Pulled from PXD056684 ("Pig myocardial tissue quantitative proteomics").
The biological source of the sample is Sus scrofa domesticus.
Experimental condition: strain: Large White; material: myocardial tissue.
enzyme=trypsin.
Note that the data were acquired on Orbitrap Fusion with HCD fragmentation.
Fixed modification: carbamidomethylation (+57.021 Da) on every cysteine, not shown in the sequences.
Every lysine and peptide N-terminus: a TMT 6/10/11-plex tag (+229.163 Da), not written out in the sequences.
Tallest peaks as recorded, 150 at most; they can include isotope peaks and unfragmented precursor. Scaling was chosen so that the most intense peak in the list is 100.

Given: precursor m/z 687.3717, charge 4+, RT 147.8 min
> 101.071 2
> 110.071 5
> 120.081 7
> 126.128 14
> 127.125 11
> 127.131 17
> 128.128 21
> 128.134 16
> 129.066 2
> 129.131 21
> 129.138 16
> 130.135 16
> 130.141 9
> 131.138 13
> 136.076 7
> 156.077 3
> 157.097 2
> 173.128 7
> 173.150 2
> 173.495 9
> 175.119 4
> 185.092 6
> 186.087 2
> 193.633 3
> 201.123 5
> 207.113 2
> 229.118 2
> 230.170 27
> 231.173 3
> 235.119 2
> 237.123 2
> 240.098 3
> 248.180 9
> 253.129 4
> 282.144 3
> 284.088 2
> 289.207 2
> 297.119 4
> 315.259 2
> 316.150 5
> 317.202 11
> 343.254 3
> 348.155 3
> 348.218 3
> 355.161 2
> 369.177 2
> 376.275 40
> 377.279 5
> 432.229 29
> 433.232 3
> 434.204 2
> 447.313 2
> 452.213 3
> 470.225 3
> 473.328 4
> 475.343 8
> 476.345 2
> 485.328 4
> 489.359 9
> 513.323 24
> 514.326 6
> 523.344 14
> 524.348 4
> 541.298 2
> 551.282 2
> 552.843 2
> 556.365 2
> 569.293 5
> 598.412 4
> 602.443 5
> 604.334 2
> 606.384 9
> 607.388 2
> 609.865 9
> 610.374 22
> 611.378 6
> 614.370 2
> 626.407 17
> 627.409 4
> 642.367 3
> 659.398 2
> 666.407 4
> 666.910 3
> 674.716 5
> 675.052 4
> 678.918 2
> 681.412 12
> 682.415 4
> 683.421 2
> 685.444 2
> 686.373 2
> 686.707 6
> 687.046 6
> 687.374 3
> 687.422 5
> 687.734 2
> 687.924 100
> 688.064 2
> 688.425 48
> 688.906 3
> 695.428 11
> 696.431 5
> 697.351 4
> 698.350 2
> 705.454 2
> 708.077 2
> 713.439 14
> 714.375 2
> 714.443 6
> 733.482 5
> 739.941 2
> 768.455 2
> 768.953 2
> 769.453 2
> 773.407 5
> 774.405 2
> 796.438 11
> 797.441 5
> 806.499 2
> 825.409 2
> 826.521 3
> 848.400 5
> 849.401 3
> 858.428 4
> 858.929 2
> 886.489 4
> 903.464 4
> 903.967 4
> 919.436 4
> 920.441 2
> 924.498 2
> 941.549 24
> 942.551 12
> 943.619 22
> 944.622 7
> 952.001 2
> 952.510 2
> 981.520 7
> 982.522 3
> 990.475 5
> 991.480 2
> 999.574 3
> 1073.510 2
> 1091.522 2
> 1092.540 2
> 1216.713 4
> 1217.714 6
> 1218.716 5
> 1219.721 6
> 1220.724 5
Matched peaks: y1 at 376.275 | y2 at 523.344 | y3 at 610.374 | y4 at 681.412 | y5 at 796.438 | y6 at 924.498 | y7 at 981.520 | y15++ at 903.464 | b1 at 317.202 | b3 at 513.323 | b4 at 626.407 | b5 at 713.439 | b6 at 826.521 | b7 at 941.549 | b5-H2O at 695.428 | a1 at 289.207 | a3 at 485.328 | a4 at 598.412 | a5 at 685.444 | precursor++++ at 687.374 | int. PPS at 282.144 | int. SID at 316.150 | int. PPSS at 369.177 | int. PPSST at 470.225 | int. PPSSTV at 569.293 | immonium Q at 101.071 | immonium F at 120.081 | cleaved tag at 230.170 | reporter at 126.128 | reporter at 127.125 | reporter at 127.131 | reporter at 128.128 | reporter at 128.134 | reporter at 129.131 | reporter at 129.138 | reporter at 130.135 | reporter at 130.141 | reporter at 131.138 | cleaved tag iso1 at 231.173 | y1 iso1 at 377.279 | b3 iso1 at 514.326 | y2 iso1 at 524.348 | y3 iso1 at 611.378 | b4 iso1 at 627.409 | y4 iso1 at 682.415 | y4 iso2 at 683.421 | b5-H2O iso1 at 696.431 | b5 iso1 at 714.443 | y5 iso1 at 797.441 | y15++ iso1 at 903.967 | b7 iso1 at 942.551 | y7 iso1 at 982.522
Peptide call: SPVISIDPPSSTVQQGQDASFK [0.99]
Modified residues: only the fixed ones; Explained intensity: 49%; Bonds covered: 13 of 21; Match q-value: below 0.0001; Measured neutral mass: 2745.458 Da; Order taken from the database: P2-V3, P8-Q15